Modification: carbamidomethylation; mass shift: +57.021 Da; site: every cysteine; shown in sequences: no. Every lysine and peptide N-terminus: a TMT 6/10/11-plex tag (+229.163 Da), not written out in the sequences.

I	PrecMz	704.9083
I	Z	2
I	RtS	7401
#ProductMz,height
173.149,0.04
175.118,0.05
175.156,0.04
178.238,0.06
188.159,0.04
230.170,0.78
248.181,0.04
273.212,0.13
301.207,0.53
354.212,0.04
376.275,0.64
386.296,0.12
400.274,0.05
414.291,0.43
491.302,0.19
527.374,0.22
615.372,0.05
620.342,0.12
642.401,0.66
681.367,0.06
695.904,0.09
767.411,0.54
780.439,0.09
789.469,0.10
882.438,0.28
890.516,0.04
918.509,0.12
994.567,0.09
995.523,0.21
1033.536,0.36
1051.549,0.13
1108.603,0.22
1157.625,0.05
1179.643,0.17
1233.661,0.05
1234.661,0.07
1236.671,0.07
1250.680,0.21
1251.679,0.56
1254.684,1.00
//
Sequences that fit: {"ALLDFEDK": 0.99}
Modified residues: only the fixed ones; Elemental formula: C59[13C]8H107N11[15N]2O19; Calculated mass: 1407.8015 Da; Mass error: +0.4 ppm; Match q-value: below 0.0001
Ions assigned:
cleaved tag 230.170
b4 642.401
y1 376.275
y4 767.411
b1 301.207
b2 414.291
b7 1033.536
y5 882.438
b3 527.374
y7 1108.603
y6 995.523
y2 491.302
a1 273.212
a2 386.296
b6 918.509
y3 620.342
b5 789.469
p-H2O++ 695.904
a6 890.516

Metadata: Taxon: Felis catus. Sample details: material: kidney cortex. The peptides result from digestion with trypsin. Data were collected on Orbitrap Fusion Lumos.